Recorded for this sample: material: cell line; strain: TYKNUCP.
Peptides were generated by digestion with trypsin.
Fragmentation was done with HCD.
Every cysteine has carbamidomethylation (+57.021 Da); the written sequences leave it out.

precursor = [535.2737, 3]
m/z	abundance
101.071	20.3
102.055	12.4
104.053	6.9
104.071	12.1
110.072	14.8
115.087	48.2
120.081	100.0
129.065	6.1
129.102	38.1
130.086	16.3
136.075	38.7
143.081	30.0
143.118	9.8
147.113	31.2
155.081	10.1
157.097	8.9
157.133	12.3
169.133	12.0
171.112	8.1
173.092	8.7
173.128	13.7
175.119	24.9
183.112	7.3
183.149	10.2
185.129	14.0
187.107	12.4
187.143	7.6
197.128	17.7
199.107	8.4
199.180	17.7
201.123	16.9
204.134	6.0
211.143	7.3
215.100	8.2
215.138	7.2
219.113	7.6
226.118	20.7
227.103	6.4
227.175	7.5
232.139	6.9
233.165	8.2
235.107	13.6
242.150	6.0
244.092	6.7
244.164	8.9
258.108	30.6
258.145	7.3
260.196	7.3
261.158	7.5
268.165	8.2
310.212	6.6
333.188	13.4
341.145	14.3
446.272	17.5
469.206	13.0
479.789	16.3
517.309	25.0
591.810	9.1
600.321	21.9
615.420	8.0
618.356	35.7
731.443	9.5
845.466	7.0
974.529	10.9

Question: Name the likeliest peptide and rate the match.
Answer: [+43.0058]-VDFPQDQLTALTGR [confident]

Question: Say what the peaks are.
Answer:
  120.081 imm. F
  115.087 a1
  618.356 y6
  258.108 b2
  143.081 b1
  517.309 y5
  175.119 y1
  600.321 y11++
  101.071 imm. Q
  446.272 y4
  341.145 int. PQD
  333.188 y3
  469.206 int. PQDQ
  974.529 y9
  731.443 y7
  591.810 y11-NH3++
  232.139 y2

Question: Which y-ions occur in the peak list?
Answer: y1, y2, y3, y4, y5, y6, y7, y9 and y11.

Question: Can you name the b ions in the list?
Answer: b1 and b2.

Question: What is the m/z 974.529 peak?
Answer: m/z 974.529 represents y9, namely the last 9 residues (DQLTALTGR), charge 1+.

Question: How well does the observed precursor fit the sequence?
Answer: The calculated m/z comes out at 535.2740, for an error of -0.6 ppm.